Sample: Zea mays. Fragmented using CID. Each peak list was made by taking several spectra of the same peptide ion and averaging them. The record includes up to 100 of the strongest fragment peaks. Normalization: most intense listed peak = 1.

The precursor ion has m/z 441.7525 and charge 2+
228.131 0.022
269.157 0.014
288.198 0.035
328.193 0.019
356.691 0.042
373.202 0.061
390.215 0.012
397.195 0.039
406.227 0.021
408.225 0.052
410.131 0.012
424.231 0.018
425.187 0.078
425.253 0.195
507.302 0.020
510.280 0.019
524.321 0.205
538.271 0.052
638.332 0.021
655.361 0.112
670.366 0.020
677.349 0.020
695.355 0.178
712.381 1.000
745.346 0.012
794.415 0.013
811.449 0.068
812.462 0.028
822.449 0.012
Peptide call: AVGMVHIR - 99%
Calculated monoisotopic mass: 881.4905 Da
Peak assignments:
288.198 → y2
425.253 → y3
524.321 → y4
655.361 → y5
712.381 → y6
356.691 → y6²⁺
811.449 → y7
406.227 → y7²⁺
228.131 → b3
408.225 → y3-NH3
507.302 → y4-NH3
638.332 → y5-NH3
695.355 → y6-NH3
794.415 → y7-NH3
425.187 → internal GMVH
812.462 → y7 iso1